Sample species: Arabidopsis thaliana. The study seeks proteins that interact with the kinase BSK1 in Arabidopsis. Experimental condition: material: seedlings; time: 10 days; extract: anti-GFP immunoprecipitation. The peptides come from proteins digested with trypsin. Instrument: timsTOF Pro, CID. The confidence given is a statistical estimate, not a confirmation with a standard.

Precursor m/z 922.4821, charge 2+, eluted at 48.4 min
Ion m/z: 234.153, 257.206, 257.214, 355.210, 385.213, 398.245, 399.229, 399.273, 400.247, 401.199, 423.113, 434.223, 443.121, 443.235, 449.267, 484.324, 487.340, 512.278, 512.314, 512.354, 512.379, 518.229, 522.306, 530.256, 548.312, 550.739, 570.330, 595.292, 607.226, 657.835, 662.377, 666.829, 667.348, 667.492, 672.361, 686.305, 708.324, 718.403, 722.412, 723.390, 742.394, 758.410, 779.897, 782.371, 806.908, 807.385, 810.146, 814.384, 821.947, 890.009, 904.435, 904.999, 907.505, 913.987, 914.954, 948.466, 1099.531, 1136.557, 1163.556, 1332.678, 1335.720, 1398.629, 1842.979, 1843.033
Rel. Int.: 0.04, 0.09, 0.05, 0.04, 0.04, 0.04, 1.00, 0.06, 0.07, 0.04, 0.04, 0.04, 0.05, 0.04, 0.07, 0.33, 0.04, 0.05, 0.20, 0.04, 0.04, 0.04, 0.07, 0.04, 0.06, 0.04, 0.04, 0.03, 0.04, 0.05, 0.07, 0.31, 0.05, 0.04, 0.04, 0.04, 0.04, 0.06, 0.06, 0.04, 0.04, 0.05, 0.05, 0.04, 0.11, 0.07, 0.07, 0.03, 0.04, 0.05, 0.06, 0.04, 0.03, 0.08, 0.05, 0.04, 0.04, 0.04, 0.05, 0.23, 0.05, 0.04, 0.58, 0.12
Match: (cam)-LIDIPVSNC(cam)LNSNISK [0.40]
Observed mass: 1842.950 Da
Fragment matches:
m/z 399.229: b3
m/z 512.314: b4
m/z 548.312: y5
m/z 657.835: y12-H2O^2+
m/z 723.390: y13^2+
m/z 758.410: y7-NH3
m/z 913.987: p-NH3^2+
m/z 1136.557: y10
m/z 1332.678: y12